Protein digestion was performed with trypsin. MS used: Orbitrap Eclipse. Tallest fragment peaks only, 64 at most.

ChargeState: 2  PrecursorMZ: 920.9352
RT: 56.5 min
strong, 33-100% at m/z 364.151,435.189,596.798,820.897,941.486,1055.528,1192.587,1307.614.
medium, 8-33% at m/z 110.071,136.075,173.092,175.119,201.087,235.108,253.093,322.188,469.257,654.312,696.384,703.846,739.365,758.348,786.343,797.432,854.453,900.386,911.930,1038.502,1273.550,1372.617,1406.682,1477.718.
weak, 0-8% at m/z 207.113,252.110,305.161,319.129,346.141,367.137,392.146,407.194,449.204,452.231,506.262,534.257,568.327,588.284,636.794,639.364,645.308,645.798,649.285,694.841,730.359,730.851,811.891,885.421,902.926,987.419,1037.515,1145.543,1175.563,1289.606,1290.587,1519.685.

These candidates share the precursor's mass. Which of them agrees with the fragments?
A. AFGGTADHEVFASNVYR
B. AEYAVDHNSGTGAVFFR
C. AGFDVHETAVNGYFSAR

(B)
The matched b and y ions number 5 for A, 31 for B and 2 for C.

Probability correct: 99%
Peak annotations: 110.071 is immonium H, 136.075 is immonium Y, 173.092 is a2, 175.119 is y1, 201.087 is b2, 207.113 is internal-YA-CO, 235.108 is internal-YA, 252.110 is internal-HN, 253.093 is internal-DH, 305.161 is y2-NH3, 322.188 is y2, 346.141 is b3-H2O, 364.151 is b3, 367.137 is internal-DHN, 407.194 is a4, 435.189 is b4, 449.204 is internal-YAVD, 452.231 is y3-NH3, 469.257 is y3, 506.262 is a5, 534.257 is b5, 568.327 is y4, 588.284 is y11-NH3 2+, 596.798 is y11 2+, 639.364 is y5, 645.308 is y12-H2O 2+, 645.798 is y12-NH3 2+, 649.285 is b6, 654.312 is y12 2+, 694.841 is y13-H2O 2+, 696.384 is y6, 703.846 is y13 2+, 730.359 is y14-H2O 2+, 730.851 is y14-NH3 2+, 739.365 is y14 2+, 758.348 is a7, 786.343 is b7, 797.432 is y7, 811.891 is y15-H2O 2+, 820.897 is y15 2+, 854.453 is y8, 885.421 is y16 2+, 900.386 is b8, 911.930 is precursor-H2O 2+, 941.486 is y9, 987.419 is b9, 1037.515 is y10-H2O, 1038.502 is y10-NH3, 1055.528 is y10, 1175.563 is y11-NH3, 1192.587 is y11, 1273.550 is b13, 1289.606 is y12-H2O, 1290.587 is y12-NH3, 1307.614 is y12, 1372.617 is b14, 1406.682 is y13, 1477.718 is y14, 1519.685 is b15